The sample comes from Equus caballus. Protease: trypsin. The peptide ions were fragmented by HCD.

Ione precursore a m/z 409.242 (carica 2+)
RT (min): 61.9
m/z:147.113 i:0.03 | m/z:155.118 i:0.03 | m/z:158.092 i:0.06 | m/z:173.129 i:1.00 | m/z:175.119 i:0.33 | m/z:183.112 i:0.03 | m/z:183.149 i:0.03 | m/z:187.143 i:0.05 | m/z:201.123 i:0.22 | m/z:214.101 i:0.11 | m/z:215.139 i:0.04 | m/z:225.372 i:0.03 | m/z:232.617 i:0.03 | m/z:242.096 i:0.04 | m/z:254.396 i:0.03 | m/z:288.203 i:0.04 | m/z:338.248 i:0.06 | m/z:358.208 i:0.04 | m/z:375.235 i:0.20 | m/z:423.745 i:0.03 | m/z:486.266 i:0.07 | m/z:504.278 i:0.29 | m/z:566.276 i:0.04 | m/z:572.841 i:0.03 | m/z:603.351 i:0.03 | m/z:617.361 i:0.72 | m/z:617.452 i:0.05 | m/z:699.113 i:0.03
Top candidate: SLLESLR (0.98)
Molecular formula: C35H64N10O12 | Bond coverage: 5 of 6 | Measured neutral mass: 816.469 Da | Residues the ladder does not order: S1-L2
Matched peaks:
158.09  y1-17
173.13  a2
175.12  y1
183.11  b2-18
201.12  b2
288.20  y2
358.21  y3-17
375.24  y3
486.27  y4-18
504.28  y4
617.36  y5